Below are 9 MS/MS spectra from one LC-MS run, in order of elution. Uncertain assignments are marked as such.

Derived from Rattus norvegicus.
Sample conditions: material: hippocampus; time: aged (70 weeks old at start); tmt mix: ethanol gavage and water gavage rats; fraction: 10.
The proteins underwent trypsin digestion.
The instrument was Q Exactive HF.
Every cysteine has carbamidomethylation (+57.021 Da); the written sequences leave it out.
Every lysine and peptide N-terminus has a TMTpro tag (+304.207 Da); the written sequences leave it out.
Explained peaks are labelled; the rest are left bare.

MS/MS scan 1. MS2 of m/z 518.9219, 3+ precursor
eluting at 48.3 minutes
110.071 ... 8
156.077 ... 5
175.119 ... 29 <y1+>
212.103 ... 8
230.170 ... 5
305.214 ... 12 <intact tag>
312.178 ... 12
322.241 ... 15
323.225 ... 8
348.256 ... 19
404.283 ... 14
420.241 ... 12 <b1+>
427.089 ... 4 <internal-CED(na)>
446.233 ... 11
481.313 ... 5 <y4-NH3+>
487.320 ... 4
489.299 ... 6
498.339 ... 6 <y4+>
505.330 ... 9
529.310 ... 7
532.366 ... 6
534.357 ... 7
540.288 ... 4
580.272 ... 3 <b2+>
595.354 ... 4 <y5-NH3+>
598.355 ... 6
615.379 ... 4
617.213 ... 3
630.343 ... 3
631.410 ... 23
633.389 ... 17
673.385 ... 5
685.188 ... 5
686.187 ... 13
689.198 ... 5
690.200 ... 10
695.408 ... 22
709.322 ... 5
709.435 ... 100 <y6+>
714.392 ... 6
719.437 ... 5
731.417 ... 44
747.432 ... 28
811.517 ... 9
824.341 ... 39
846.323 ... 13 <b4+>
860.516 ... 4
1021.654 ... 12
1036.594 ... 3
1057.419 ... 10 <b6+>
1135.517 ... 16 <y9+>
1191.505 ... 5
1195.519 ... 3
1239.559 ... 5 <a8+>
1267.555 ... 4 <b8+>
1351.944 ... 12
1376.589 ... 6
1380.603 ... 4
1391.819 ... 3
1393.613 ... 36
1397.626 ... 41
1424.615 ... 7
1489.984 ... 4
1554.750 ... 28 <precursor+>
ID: DCEDPNPLIR and a sodium ion in place of a proton (+21.982 Da), position not fixed by the fragments [0.90]

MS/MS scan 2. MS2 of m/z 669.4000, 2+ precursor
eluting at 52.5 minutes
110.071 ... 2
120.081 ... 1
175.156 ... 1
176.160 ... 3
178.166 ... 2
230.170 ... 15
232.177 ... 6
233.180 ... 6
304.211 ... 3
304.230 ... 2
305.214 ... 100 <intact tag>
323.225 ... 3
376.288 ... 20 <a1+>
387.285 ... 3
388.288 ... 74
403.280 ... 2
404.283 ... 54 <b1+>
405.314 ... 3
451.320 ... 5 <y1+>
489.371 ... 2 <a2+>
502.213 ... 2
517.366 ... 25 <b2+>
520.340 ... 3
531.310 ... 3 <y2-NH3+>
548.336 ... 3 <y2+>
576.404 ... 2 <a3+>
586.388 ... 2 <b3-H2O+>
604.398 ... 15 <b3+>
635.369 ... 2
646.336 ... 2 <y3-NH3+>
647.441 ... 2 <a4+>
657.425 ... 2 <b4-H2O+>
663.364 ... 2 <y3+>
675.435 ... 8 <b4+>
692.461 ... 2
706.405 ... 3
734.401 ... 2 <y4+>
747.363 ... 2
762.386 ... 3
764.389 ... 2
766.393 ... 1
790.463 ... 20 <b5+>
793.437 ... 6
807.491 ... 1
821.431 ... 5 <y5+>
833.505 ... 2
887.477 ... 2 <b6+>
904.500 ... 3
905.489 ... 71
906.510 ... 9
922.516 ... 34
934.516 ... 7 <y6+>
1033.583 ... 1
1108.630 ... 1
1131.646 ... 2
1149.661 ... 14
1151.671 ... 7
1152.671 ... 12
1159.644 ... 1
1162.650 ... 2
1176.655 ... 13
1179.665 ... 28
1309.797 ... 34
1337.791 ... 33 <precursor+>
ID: VLSADD(-h2o)K [0.90]
Theoretical neutral mass: 1336.7848 Da | Intensity explained: 45% | Bonds covered: 6 of 6 | Stretches of unproven order: none

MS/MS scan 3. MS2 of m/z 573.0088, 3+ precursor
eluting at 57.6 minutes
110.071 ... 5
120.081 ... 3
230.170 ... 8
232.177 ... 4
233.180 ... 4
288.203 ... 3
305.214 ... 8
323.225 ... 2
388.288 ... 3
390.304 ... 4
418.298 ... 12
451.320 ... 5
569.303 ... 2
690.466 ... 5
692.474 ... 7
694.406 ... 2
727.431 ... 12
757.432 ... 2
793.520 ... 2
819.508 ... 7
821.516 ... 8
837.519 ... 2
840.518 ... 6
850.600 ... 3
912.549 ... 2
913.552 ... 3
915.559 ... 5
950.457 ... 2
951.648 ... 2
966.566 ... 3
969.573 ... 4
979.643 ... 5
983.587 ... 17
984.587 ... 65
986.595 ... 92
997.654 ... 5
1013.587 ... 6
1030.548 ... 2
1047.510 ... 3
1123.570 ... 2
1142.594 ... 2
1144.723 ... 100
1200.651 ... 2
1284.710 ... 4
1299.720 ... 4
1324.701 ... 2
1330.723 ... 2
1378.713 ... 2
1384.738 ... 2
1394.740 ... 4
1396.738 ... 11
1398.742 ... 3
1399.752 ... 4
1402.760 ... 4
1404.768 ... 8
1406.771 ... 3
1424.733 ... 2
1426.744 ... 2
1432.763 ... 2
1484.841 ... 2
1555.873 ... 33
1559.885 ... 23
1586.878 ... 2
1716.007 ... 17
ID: none found

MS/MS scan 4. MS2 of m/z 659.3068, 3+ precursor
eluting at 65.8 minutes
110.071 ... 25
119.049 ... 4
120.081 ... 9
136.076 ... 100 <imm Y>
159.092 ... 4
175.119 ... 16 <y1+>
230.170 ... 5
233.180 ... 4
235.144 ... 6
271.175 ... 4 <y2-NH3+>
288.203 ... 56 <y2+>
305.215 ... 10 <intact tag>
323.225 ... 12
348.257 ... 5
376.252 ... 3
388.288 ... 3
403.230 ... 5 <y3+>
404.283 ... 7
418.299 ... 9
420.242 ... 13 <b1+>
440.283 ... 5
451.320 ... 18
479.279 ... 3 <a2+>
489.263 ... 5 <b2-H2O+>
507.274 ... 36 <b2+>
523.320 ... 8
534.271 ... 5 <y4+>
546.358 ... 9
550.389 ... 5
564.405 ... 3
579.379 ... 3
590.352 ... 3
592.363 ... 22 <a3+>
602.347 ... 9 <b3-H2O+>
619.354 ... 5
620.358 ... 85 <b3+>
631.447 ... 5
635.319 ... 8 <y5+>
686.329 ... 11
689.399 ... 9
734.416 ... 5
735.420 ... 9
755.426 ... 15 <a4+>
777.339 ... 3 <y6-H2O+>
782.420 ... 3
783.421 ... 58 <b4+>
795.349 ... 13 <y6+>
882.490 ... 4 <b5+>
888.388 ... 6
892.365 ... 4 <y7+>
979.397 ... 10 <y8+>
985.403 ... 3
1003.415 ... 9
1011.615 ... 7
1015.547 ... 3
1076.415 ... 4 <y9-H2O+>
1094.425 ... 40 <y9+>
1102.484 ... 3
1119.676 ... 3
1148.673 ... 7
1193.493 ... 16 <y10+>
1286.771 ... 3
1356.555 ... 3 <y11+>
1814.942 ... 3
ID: DSLYVDSD(-h2o)CTMDIR [0.60]; DSLYVDS(-h2o)DCTMDIR [0.30]
The peaks do not settle the modification site.

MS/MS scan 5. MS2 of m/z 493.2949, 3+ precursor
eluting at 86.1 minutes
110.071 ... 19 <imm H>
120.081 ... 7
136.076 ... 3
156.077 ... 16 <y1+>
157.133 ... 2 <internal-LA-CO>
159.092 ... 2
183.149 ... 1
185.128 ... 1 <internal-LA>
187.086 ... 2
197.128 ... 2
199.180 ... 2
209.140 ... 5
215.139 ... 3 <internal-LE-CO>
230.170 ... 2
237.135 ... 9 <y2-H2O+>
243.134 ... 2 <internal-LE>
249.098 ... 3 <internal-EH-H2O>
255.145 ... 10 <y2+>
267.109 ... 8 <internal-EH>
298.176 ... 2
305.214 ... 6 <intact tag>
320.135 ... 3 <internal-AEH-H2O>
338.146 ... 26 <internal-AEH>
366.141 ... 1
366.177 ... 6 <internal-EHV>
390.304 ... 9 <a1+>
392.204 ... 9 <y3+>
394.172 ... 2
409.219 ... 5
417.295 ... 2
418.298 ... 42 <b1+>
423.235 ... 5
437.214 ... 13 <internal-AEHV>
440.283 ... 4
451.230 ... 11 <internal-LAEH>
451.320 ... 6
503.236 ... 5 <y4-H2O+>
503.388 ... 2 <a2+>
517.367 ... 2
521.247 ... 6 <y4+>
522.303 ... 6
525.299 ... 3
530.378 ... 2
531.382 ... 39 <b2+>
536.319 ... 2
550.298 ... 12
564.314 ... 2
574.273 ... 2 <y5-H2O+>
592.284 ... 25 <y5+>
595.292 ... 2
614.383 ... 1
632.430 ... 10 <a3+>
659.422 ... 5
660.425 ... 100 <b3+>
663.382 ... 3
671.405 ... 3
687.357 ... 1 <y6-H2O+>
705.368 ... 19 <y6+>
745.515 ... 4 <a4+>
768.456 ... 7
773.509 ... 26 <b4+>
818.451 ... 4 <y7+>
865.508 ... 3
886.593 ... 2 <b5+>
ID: LLEILAEHVH [0.99]
Theoretical neutral mass: 1476.8625 Da | Intensity explained: 81% | Bonds covered: 9 of 9 | Cleavage: one end was not made by the enzyme | Stretches of unproven order: none

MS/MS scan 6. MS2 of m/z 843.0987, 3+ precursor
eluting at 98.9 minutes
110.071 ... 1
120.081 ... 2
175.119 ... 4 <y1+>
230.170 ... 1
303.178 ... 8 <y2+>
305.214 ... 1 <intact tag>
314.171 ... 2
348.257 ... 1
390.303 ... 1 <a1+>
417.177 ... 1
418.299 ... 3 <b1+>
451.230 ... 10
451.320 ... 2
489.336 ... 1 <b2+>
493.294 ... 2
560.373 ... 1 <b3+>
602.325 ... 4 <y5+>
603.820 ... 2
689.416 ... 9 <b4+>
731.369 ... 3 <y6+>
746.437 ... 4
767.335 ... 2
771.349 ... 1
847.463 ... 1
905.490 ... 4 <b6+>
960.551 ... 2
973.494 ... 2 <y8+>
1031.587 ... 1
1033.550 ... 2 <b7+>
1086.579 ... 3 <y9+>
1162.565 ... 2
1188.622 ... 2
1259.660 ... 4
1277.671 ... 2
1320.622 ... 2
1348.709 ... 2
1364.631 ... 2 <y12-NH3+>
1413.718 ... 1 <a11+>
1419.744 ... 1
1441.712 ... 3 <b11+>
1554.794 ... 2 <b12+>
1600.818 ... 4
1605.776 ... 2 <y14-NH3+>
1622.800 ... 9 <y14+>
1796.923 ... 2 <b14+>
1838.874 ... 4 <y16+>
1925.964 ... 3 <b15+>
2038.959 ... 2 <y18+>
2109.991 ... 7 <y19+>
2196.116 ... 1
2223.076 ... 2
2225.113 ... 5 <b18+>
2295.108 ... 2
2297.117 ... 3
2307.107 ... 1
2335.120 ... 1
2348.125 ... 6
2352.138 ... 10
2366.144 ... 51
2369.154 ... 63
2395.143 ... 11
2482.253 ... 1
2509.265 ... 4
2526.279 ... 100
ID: IAAETDQIGSEIIEELGEQR, carrying a sodium ion in place of a proton (+21.982 Da) at an undetermined site [0.90]

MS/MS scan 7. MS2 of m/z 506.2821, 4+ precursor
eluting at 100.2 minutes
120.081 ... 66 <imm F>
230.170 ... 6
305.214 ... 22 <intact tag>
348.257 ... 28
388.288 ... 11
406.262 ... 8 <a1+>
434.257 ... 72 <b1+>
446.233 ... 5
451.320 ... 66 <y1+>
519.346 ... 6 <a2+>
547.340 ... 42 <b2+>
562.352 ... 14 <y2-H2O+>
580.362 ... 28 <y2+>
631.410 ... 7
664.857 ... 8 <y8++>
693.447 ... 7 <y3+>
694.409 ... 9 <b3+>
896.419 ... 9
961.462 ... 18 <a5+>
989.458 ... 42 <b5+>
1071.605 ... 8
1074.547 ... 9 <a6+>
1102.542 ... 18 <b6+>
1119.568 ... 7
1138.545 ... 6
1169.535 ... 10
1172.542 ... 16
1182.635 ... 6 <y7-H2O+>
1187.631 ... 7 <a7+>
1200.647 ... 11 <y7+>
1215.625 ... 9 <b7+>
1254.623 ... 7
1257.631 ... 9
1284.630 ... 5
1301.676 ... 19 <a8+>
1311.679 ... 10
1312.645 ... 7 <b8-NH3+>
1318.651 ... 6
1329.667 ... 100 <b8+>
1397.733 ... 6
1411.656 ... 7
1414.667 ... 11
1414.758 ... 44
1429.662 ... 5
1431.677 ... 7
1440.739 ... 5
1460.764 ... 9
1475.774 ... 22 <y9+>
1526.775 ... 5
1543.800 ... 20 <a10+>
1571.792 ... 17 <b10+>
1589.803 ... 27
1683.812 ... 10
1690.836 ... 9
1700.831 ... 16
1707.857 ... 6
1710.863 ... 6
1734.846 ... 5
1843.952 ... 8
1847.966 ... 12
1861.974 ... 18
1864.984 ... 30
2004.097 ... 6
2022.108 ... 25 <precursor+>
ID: ELFQELLNLEK with a calcium ion in place of two protons (+37.947 Da) (unlocalised) [0.90]

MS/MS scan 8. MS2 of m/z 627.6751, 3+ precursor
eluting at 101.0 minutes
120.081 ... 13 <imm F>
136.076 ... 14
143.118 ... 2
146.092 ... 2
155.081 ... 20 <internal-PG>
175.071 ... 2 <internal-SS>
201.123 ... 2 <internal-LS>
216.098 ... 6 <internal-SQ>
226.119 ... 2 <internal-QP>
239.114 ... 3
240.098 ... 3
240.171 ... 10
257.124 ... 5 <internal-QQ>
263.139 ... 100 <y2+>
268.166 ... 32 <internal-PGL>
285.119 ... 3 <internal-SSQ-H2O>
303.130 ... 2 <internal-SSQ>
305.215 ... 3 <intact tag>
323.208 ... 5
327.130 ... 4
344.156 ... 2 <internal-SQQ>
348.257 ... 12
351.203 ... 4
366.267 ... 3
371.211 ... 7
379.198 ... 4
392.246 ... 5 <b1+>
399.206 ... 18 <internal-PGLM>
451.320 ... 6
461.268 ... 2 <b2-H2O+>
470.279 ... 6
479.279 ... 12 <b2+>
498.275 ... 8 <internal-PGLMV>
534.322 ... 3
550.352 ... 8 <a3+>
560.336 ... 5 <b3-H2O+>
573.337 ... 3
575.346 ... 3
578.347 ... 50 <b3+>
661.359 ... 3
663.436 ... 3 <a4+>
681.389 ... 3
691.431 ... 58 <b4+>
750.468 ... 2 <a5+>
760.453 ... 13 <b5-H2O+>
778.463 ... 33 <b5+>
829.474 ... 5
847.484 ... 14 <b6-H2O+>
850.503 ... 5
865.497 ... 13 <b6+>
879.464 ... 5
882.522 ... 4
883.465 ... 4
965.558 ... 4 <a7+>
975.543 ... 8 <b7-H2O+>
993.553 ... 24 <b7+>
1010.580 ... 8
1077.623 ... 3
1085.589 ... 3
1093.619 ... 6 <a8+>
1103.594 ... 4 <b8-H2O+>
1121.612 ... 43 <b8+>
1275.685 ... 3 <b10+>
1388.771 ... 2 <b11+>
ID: SSVLSSQQPGLMVPF [0.99]
Theoretical neutral mass: 1880.0038 Da | Intensity explained: 79% | Bonds covered: 11 of 14 | Cleavage: one end was not made by the enzyme | Stretches of unproven order: P9-G10, M12-V13, P14-F15

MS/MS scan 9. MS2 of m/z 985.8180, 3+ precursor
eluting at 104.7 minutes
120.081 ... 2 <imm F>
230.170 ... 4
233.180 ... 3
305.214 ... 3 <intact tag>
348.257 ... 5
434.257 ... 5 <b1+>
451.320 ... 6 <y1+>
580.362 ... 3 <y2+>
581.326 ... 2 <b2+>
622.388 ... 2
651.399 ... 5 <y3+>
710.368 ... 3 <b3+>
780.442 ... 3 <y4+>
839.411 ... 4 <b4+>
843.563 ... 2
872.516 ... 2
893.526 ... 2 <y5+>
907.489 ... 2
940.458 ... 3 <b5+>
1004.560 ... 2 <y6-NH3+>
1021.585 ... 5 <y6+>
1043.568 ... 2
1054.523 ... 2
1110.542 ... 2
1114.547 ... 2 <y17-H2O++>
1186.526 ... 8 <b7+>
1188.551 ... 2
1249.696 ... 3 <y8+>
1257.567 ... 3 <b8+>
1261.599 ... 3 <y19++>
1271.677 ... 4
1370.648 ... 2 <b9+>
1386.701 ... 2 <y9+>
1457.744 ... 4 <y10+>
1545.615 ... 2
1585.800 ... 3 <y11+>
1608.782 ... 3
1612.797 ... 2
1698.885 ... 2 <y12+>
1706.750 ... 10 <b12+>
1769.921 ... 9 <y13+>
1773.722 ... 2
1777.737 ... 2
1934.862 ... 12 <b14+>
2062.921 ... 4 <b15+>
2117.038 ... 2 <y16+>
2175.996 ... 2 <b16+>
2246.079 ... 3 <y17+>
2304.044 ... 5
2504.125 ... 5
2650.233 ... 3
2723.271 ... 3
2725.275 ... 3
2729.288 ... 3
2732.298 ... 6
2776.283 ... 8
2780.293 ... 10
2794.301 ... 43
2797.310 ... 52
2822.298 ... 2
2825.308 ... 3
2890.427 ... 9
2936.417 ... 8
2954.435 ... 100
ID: EFEETMDALQADIDQLEAEK plus a sodium ion in place of a proton (+21.982 Da), site not determined [0.90]